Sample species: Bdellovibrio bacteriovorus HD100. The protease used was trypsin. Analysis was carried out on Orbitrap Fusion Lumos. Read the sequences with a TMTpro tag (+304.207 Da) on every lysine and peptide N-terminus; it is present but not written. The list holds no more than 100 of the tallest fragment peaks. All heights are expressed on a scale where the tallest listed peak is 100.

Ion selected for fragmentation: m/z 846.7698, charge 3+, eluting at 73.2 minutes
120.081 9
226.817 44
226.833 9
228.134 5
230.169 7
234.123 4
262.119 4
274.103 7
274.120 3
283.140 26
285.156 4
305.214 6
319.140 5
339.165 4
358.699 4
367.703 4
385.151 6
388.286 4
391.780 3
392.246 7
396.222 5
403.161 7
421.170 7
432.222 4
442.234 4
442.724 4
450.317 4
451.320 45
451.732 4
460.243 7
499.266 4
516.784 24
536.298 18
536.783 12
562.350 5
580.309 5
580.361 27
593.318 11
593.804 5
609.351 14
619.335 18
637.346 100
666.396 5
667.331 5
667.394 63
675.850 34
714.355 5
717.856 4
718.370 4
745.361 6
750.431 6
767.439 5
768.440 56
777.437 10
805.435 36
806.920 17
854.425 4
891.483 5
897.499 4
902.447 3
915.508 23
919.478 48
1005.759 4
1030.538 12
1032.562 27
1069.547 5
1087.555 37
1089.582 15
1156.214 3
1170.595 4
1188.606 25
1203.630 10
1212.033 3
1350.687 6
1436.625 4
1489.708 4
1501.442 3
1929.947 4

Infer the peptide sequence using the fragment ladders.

The 3+ precursor at m/z 846.7698 corresponds to a neutral mass of 2537.288 Da.

From the C-terminus, the y series, with water plus one proton (19.018) as its origin:
y1 451.320: +432.302 = K(+304.21)
y2 580.361: +129.041 = E
y3 667.394: +87.033 = S
y4 768.440: +101.046 = T
y5 915.508: +147.068 = F
y6 1030.538: +115.030 = D
y7 1087.555: +57.017 = G
y8 1188.606: +101.051 = T
MH+ exceeds the last y ion by 1349.69, corresponding to residues left unassigned

The b series goes from the N-terminus, and its starting value is a proton (1.007):
b1 392.246: +391.239 = S with the terminal +304.21
b3 536.298: +144.052 = a gap that could be G + S
b4 637.346: +101.048 = T
b6 805.435: +168.089 = a gap that could be A + P
b7 919.478: +114.043 = N
b8 1032.562: +113.084 = L/I
b9 1089.582: +57.020 = G
b10 1203.630: +114.048 = N
b11 1350.687: +147.057 = F

That gives S{144.052}T{168.089}NLGNFTGDFTSEK; these steps do not settle the rest. Each L may be isoleucine.

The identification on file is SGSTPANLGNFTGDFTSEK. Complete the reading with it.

144.052: GS, 144.053 by calculation
168.089: PA, 168.090 by calculation
Whole peptide: calculated 2537.289 Da, measured 2537.288.

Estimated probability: 0.99
Peak identities:
637.346	b4
667.394	y3
768.440	y4
919.478	b7
451.320	y1
1087.555	y7
805.435	b6
580.361	y2
1032.562	b8
283.140	int(PAN)
1188.606	y8
915.508	y5
619.335	b4-H2O
536.298	b3
1089.582	b9
609.351	a4
1030.538	y6
1203.630	b10
777.437	a6
120.081	imm(F)
274.103	int(TGD)
421.170	int(FTGD)
392.246	b1
745.361	y11-NH3^2+
750.431	y4-H2O
305.214	tag ion
1350.687	b11
228.134	int(NL)
562.350	y2-H2O
1069.547	y7-H2O
396.222	int(PANL)
319.140	int(GNF)
891.483	a7
234.123	int(NF-CO)
897.499	y5-H2O
1489.708	y11-NH3
262.119	int(NF)
285.156	int(NLG)
432.222	int(LGNF)
1170.595	y8-H2O
902.447	b7-NH3